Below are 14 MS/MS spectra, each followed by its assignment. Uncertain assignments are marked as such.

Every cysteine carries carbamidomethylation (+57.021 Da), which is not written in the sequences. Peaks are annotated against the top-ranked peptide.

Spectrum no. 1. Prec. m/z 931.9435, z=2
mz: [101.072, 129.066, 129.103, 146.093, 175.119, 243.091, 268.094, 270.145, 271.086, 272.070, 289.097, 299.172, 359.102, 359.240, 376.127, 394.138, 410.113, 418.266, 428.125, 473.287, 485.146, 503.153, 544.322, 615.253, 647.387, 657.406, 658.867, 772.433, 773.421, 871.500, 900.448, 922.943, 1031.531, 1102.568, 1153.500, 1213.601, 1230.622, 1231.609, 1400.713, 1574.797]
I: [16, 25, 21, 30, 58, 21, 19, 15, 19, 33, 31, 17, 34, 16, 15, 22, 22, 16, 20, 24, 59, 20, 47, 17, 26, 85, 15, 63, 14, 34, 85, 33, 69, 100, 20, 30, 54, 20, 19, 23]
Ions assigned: 1102.568 -> y10, 657.406 -> y6, 1031.531 -> y9, 772.433 -> y7, 175.119 -> y1, 1230.622 -> y11, 544.322 -> y5, 359.102 -> b3-NH3, 871.500 -> y8, 922.943 -> p-H2O(2+), 272.070 -> b2-NH3, 289.097 -> b2, 1213.601 -> y11-NH3, 473.287 -> y4, 1574.797 -> y15, 503.153 -> b5-NH3, 271.086 -> b2-H2O, 615.253 -> b6-H2O, 299.172 -> GLQ internal, 101.072 -> a1, 359.240 -> y3, 376.127 -> b3
Matches:
1) QCSSGLQACVDIANAIR 99%

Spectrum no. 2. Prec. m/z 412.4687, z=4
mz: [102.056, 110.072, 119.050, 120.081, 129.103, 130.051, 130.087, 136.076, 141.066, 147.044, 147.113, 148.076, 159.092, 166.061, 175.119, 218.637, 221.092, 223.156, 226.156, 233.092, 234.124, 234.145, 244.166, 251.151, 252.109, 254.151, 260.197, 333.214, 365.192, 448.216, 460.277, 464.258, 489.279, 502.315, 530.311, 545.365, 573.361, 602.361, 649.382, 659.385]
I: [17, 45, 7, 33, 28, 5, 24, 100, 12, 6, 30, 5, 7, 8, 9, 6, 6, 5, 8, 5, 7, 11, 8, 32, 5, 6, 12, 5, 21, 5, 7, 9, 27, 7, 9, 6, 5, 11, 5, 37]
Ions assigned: 110.072 -> Imm-H, 251.151 -> b2, 147.113 -> y1, 129.103 -> y1-H2O, 130.087 -> y1-NH3, 365.192 -> b3, 102.056 -> Imm-E, 260.197 -> y2, 464.258 -> b4, 460.277 -> y4, 573.361 -> y5, 223.156 -> a2
Matches:
1) LHNVETGDAHLAELK 99%

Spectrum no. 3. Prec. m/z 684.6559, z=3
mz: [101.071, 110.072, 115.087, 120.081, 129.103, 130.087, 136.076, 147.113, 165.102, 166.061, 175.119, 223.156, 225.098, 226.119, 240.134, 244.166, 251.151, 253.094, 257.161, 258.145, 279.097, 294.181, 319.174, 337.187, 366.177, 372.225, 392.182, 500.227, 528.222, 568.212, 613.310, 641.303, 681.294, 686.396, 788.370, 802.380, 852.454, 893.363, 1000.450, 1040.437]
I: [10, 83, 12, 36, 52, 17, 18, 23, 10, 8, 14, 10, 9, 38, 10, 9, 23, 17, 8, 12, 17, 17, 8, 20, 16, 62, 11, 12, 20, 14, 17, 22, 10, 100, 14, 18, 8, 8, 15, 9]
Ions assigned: 110.072 -> Imm-H, 372.225 -> y3, 129.103 -> y1-H2O, 120.081 -> Imm-F, 147.113 -> y1, 641.303 -> b5, 528.222 -> b4, 802.380 -> y8, 130.087 -> y1-NH3, 613.310 -> a5, 366.177 -> DHI internal, 1000.450 -> b8, 788.370 -> b6, 500.227 -> a4, 258.145 -> y2-NH3, 101.071 -> Imm-Q, 257.161 -> y2-H2O
Matches:
1) FQDHIFPDIHNSGGDPQK 90%

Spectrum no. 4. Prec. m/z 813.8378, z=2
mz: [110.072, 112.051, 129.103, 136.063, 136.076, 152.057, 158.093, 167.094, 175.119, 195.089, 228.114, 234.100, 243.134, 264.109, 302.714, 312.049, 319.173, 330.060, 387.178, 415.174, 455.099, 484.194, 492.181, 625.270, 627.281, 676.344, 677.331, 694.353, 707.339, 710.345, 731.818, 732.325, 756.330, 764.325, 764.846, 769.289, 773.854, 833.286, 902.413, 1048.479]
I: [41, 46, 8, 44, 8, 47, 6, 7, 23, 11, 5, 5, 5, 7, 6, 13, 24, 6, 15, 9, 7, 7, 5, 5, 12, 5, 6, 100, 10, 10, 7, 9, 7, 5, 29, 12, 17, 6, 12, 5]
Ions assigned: 764.846 -> p-H3PO4(2+), 319.173 -> y3, 175.119 -> y1, 902.413 -> y8, 627.281 -> b7-H3PO4, 707.339 -> y14-H3PO4(2+), 756.330 -> y14(2+), 158.093 -> y1-NH3
Matches:
1) DAGGSRT[Phospho]PAWNDGSR 60%
2) DAGGS[Phospho]RTPAWNDGSR 30%
Too few site-determining ions to place the modification firmly.

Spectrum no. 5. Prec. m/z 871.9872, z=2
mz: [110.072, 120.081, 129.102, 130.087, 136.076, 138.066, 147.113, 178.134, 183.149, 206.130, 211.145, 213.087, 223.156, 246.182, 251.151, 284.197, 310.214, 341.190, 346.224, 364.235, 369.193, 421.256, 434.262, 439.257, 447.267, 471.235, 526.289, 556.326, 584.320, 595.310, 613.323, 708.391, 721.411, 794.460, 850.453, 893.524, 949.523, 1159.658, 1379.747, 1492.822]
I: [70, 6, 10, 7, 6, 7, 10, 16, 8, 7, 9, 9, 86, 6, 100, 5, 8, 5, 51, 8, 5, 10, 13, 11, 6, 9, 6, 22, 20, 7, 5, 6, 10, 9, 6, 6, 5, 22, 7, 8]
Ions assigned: 251.151 -> b2, 223.156 -> a2, 110.072 -> Imm-H, 346.224 -> b3-H2O, 1159.658 -> y11, 556.326 -> a5, 584.320 -> b5, 434.262 -> y4, 439.257 -> PIVE internal, 421.256 -> b4, 129.102 -> y1-H2O, 147.113 -> y1, 721.411 -> y7, 794.460 -> b7, 211.145 -> PI internal, 1492.822 -> y14, 364.235 -> b3, 183.149 -> PI-CO internal, 310.214 -> PIV internal, 130.087 -> y1-NH3, 1379.747 -> y13, 136.076 -> Imm-Y, 893.524 -> b8, 447.267 -> b8(2+), 246.182 -> y2, 850.453 -> y8, 526.289 -> PIVES internal, 949.523 -> y9, 284.197 -> LLG internal, 613.323 -> PIVESS internal
Matches:
1) HLLGYPIVESSISTVK 99%

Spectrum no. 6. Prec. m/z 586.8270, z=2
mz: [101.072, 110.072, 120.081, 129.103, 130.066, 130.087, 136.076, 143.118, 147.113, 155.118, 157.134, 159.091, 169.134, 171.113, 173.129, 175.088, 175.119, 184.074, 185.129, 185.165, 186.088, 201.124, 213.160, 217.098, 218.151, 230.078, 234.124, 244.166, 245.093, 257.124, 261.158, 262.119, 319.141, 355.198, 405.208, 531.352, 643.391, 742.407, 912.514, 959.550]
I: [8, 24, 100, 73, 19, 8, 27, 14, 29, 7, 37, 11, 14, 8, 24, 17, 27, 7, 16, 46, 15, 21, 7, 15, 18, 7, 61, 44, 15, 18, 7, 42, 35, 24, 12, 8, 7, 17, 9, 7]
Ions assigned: 129.103 -> y1-H2O, 157.134 -> a2, 147.113 -> y1, 201.124 -> y2-NH3, 218.151 -> y2, 185.129 -> b2, 531.352 -> y5, 130.087 -> y1-NH3
Matches:
1) LANDDISLIAK 90%

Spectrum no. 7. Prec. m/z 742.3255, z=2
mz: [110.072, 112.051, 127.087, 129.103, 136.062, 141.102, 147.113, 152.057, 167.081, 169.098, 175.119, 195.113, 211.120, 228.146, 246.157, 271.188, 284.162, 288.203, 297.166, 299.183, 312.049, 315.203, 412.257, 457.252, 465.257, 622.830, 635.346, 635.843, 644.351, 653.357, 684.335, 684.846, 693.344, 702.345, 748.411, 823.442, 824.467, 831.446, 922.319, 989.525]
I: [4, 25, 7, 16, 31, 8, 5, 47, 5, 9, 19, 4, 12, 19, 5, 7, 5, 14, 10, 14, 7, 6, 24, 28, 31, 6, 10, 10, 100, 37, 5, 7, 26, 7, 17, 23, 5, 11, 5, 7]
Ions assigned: 465.257 -> b5-H3PO4, 457.252 -> y4, 693.344 -> p-H3PO4(2+), 823.442 -> y8-H3PO4, 228.146 -> b2, 175.119 -> y1, 299.183 -> b3, 211.120 -> b2-NH3, 271.188 -> a3, 246.157 -> y2
Matches:
1) ARAPS[Phospho]PSLS[Phospho]PNAR 75%
2) ARAPS[Phospho]PS[Phospho]LSPNAR 25%
Too few site-determining ions to place the modification firmly.

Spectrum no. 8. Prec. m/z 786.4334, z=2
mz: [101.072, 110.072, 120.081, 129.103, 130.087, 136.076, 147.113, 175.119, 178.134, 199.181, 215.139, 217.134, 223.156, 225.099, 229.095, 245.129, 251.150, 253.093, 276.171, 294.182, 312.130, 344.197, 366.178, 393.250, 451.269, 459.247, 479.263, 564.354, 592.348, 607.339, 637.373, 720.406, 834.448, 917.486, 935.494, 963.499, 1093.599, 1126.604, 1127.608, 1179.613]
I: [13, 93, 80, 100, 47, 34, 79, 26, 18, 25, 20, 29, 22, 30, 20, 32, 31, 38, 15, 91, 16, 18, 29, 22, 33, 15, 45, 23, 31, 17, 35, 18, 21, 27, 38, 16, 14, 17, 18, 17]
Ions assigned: 129.103 -> y1-H2O, 110.072 -> Imm-H, 294.182 -> y2, 120.081 -> Imm-F, 147.113 -> y1, 130.087 -> y1-NH3, 479.263 -> b4, 253.093 -> DH internal, 935.494 -> b8, 637.373 -> y5, 451.269 -> a4, 245.129 -> PF internal, 592.348 -> b5, 251.150 -> HL internal, 225.099 -> DH-CO internal, 366.178 -> LDH internal, 217.134 -> PF-CO internal, 917.486 -> b8-H2O, 199.181 -> a2, 564.354 -> a5, 223.156 -> HL-CO internal, 393.250 -> y3, 834.448 -> b7, 720.406 -> b6, 344.197 -> PFV internal, 1179.613 -> b10, 963.499 -> y8-NH3, 276.171 -> y2-H2O, 459.247 -> b8-H2O(2+), 1093.599 -> y9, 101.072 -> Imm-Q
Matches:
1) LLDHLQNTPFVFK 99%

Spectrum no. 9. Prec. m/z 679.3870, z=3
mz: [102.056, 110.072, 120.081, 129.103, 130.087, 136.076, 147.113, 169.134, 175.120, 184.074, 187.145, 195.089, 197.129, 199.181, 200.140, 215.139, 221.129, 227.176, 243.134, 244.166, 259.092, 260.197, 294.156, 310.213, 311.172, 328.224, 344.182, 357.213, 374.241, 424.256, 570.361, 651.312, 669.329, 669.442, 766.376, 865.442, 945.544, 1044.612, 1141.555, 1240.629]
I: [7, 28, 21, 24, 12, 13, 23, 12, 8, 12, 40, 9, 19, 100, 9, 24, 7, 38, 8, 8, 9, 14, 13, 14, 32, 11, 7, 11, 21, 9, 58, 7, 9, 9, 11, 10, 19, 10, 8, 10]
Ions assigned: 199.181 -> a2, 187.145 -> LT-CO internal, 227.176 -> b2, 311.172 -> PVN internal, 110.072 -> Imm-H, 129.103 -> y1-H2O, 215.139 -> LT internal, 147.113 -> y1, 374.241 -> y3, 120.081 -> Imm-F, 945.544 -> y8, 197.129 -> VP internal, 260.197 -> y2, 310.213 -> b3-H2O, 294.156 -> VGH internal, 169.134 -> VP-CO internal, 130.087 -> y1-NH3, 357.213 -> y3-NH3, 328.224 -> b3, 1044.612 -> y9, 195.089 -> GH internal, 259.092 -> EE internal, 424.256 -> PVNL internal, 243.134 -> LE internal, 344.182 -> TLE internal, 102.056 -> Imm-E
Matches:
1) LLTLEEVGHVFEVPVNLK 99%

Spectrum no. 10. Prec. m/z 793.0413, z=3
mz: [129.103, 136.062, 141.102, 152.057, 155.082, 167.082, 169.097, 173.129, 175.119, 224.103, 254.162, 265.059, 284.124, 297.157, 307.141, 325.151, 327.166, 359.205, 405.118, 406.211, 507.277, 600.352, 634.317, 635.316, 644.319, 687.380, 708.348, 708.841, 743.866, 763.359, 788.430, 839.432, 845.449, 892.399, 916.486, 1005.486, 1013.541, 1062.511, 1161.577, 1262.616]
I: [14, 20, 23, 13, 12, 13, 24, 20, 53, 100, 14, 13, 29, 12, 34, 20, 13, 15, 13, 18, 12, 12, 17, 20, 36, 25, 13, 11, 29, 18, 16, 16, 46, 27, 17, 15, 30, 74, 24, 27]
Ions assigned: 175.119 -> y1, 845.449 -> y8, 1013.541 -> y10, 284.124 -> PAD internal, 687.380 -> y6, 916.486 -> y9, 839.432 -> b8-H3PO4, 788.430 -> y7, 359.205 -> y3, 254.162 -> y2-H2O, 327.166 -> PAGT internal, 507.277 -> y10(2+), 600.352 -> y5
Matches:
1) KS[Phospho]PSQESLPADSGPAGTSLQSPR 40%
2) KSPSQES[Phospho]LPADSGPAGTSLQSPR 30%
3) KSPS[Phospho]QESLPADSGPAGTSLQSPR 10%
4) other 20%
Too few site-determining ions to place the modification firmly.

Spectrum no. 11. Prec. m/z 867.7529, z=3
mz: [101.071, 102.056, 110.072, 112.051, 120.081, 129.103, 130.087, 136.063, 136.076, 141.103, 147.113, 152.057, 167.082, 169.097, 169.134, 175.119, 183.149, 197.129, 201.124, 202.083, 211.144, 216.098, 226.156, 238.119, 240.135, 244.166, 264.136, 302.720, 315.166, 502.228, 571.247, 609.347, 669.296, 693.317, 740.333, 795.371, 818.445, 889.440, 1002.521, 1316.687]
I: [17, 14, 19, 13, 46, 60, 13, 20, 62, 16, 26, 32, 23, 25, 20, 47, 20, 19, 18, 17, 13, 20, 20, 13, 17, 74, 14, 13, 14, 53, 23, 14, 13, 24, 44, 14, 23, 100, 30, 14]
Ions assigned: 889.440 -> y8, 175.119 -> y1, 740.333 -> b9, 1002.521 -> y9, 693.317 -> y6, 216.098 -> SGA internal, 110.072 -> Imm-H, 240.135 -> AAP internal, 315.166 -> ISN internal, 102.056 -> Imm-E, 1316.687 -> y12, 669.296 -> b8
Matches:
1) GSHATSGAAPS[Phospho]PAISNILPVTSESNR 85%
2) other 15%

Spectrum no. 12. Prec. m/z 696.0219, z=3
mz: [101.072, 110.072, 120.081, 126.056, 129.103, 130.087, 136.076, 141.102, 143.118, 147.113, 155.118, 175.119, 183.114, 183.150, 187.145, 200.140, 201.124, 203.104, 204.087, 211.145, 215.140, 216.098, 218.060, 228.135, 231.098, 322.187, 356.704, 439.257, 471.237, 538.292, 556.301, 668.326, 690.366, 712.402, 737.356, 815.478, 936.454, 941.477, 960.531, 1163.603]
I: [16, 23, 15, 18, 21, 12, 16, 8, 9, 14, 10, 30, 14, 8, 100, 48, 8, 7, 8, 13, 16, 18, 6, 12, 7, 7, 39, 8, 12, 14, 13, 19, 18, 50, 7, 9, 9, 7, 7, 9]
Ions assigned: 187.145 -> a2, 712.402 -> y5, 200.140 -> LN-CO internal, 356.704 -> y5(2+), 175.119 -> y1, 110.072 -> Imm-H, 668.326 -> PLIDND internal, 690.366 -> y11(2+), 216.098 -> NT internal, 136.076 -> Imm-Y, 215.140 -> b2, 120.081 -> Imm-F, 538.292 -> PHFR internal, 211.145 -> PL internal, 228.135 -> LN internal, 471.237 -> y7(2+), 936.454 -> y15(2+), 183.150 -> PL-CO internal, 439.257 -> PLID internal, 941.477 -> y7
Matches:
1) TLNTNYPLIDNDPHFRR 90%

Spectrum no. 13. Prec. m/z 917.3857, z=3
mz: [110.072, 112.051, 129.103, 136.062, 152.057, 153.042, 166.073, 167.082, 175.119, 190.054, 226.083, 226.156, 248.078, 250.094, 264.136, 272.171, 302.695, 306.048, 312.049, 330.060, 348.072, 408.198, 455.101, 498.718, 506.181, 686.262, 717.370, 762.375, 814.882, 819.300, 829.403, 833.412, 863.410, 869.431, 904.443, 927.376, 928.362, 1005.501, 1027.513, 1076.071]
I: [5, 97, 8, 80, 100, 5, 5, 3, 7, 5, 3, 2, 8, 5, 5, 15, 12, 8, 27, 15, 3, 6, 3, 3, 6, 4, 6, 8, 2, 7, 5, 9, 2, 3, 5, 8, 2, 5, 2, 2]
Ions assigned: 833.412 -> y8, 762.375 -> y7, 927.376 -> b9-H3PO4, 175.119 -> y1, 408.198 -> b4-H3PO4, 506.181 -> b4, 904.443 -> y9, 1005.501 -> y10, 686.262 -> b6-H2O, 863.410 -> y17(2+), 814.882 -> y16(2+)
Matches:
1) [Gln->pyro-Glu]-QGRT[Phospho]PTGPS[Phospho]PPPANDETAASSTNPTR 65%
2) [Gln->pyro-Glu]-QGRT[Phospho]PT[Phospho]GPSPPPANDETAASSTNPTR 25%
Too few site-determining ions to place the modification firmly.

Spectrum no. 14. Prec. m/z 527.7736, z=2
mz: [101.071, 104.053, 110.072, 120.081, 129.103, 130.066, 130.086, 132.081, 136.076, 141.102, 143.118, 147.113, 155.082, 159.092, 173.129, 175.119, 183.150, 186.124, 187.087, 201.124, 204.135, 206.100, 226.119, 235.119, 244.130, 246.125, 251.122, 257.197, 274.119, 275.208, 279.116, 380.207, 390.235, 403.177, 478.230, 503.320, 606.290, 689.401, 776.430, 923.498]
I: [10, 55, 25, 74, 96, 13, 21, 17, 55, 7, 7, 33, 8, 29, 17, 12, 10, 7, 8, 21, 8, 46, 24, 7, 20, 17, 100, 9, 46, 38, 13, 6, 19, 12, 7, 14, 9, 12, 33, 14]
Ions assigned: 251.122 -> a2, 129.103 -> y1-H2O, 120.081 -> Imm-F, 104.053 -> Imm-M, 274.119 -> SW internal, 275.208 -> y2, 147.113 -> y1, 776.430 -> y6, 159.092 -> Imm-W, 130.086 -> y1-NH3, 244.130 -> DK internal, 390.235 -> y3, 246.125 -> SW-CO internal, 503.320 -> y4, 923.498 -> y7, 279.116 -> b2, 689.401 -> y5, 257.197 -> y2-H2O, 380.207 -> y6-NH3(2+)
Matches:
1) MFSWLDKK 99%

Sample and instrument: Sample origin: Neurospora crassa. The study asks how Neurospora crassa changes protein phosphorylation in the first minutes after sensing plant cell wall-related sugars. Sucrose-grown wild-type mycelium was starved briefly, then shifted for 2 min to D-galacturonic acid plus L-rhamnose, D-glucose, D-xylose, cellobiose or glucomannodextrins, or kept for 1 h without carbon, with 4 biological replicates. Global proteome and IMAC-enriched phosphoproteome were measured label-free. The digest was prepared with trypsin. Source instrument: Q Exactive.